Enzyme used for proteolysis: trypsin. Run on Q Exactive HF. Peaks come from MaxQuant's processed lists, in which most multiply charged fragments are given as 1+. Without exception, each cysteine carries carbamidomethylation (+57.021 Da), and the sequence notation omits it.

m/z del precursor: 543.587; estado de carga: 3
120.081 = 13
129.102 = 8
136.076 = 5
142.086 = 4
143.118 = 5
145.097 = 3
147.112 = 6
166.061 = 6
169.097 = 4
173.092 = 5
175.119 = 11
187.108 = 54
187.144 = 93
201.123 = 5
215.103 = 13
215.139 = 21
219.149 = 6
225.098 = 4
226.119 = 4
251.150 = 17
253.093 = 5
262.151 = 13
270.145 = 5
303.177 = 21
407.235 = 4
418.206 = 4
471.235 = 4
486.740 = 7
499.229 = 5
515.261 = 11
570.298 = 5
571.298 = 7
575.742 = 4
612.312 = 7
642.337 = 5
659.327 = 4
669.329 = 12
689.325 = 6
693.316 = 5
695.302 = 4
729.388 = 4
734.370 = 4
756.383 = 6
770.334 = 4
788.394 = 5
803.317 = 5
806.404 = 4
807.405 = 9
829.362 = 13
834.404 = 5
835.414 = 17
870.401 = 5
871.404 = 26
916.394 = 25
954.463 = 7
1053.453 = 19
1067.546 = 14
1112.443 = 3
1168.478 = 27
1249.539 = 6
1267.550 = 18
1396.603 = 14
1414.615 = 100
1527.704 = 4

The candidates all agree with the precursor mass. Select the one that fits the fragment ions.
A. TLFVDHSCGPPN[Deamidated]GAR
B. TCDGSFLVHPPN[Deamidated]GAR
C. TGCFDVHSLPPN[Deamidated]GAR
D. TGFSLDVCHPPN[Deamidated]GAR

Answer: A
Tally of matched b and y ions: 14 for A, 6 for B, 6 for C and 6 for D.

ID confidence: 0.99
Matched peaks: 175.12 y1, 303.18 y3, 418.21 y4, 515.26 y5, 612.31 y6, 669.33 y7, 829.36 y8, 916.39 y9, 1053.45 y10, 1168.48 y11, 1267.55 y12, 1414.62 y13, 1527.70 y14, 215.14 b2, 575.74 y11-H2O++, 1249.54 y12-H2O, 1396.60 y13-H2O, 187.14 a2, 187.11 int(VD-CO), 215.10 int(VD), 225.10 int(HS), 253.09 int(DH), 499.23 int(FVDH), 120.08 immonium F